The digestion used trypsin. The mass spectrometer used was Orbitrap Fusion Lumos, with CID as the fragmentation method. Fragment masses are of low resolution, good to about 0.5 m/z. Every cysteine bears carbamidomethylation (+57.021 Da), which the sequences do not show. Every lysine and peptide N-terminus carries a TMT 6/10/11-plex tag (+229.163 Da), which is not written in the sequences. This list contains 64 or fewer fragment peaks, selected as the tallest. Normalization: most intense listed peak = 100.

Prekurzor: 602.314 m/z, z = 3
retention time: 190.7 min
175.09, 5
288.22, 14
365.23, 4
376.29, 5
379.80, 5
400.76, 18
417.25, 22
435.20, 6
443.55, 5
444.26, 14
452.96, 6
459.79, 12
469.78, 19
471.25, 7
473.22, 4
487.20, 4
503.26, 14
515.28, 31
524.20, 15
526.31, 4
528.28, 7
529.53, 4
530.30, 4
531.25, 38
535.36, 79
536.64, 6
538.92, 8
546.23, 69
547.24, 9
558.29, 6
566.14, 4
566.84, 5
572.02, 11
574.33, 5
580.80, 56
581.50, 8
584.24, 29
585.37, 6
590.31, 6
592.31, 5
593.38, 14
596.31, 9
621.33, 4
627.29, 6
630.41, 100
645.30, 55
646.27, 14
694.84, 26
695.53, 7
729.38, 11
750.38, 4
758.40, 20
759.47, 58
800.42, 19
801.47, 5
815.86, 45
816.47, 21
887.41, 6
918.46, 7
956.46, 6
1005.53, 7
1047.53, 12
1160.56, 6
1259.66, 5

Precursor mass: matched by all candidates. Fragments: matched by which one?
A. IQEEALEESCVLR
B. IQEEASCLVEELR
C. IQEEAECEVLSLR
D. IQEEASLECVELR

B, IQEEASCLVEELR. The b and y ions that match come to 9 for A, 19 for B, 8 for C and 12 for D.

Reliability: near certain
Marked peaks:
175.09	y1
288.22	y2
417.25	y3
546.23	y4
645.30	y5
758.40	y6
379.80	y6^2
918.46	y7
459.79	y7^2
1005.53	y8
503.26	y8^2
538.92	y9^2
471.25	b2
729.38	b4
800.42	b5
400.76	b5^2
887.41	b6
444.26	b6^2
1047.53	b7
524.20	b7^2
1160.56	b8
580.80	b8^2
1259.66	b9
630.41	b9^2
694.84	b10^2
759.47	b11^2
815.86	b12^2
528.28	y4-H2O
627.29	y5-H2O
435.20	b6-H2O^2
515.28	b7-H2O^2
572.02	b8-H2O^2
621.33	b9-H2O^2
750.38	b11-H2O^2
596.31	prec-H2O^3
547.24	y4 M+1
646.27	y5 M+1
801.47	b5 M+1